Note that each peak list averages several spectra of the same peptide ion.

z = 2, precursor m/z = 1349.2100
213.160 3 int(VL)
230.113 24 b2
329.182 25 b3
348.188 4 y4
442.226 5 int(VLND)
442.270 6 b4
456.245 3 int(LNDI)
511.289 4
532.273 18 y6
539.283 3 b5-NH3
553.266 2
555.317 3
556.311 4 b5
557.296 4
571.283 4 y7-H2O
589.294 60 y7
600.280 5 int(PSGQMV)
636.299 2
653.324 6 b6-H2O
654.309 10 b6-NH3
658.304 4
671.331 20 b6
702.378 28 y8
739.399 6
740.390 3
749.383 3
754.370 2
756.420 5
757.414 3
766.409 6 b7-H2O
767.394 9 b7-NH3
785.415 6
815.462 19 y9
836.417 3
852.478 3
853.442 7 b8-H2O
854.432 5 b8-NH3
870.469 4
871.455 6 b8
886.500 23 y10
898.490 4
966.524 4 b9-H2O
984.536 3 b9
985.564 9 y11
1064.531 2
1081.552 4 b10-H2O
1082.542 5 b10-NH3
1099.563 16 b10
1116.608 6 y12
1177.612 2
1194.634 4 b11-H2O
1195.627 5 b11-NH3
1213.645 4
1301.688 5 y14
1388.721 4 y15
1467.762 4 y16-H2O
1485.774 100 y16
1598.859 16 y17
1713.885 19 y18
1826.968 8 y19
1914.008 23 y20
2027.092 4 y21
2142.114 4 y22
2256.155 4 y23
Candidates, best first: {"TQVLNDISLDIPSGQMVALLGPSGSGK": "99%"}
Mods: none | Elemental formula: C116H197N31O40S | Backbone bonds with an ion: 20 of 26 | Residues whose order the peaks leave open: T1-Q2, G14-Q15, P22-S23, G24-K27

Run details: The sample was obtained from Escherichia coli. Precursor fragmentation: HCD.